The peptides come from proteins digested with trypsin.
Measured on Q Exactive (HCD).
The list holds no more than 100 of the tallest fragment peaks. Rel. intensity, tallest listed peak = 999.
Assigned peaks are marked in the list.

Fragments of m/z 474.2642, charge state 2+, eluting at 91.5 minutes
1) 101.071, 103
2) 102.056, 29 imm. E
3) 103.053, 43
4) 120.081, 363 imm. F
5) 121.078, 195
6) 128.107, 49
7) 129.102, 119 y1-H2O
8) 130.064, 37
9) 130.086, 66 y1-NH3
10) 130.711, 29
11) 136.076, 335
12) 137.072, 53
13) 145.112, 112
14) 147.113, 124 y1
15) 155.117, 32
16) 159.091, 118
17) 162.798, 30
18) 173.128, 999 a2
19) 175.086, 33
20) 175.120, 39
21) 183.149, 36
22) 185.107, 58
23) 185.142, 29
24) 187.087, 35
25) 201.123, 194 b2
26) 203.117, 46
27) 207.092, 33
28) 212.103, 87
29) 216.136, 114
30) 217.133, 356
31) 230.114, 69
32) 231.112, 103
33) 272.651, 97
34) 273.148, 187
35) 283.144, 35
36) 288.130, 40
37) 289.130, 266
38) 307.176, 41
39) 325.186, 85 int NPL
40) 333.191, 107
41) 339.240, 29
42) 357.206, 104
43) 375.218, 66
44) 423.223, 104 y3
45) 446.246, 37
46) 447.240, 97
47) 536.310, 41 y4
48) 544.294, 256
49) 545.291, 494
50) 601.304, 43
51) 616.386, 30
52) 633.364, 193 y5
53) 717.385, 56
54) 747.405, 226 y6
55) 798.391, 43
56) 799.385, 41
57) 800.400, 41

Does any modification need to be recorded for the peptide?
Nope.

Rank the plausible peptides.
TVNPLFEK
Confidence: 98%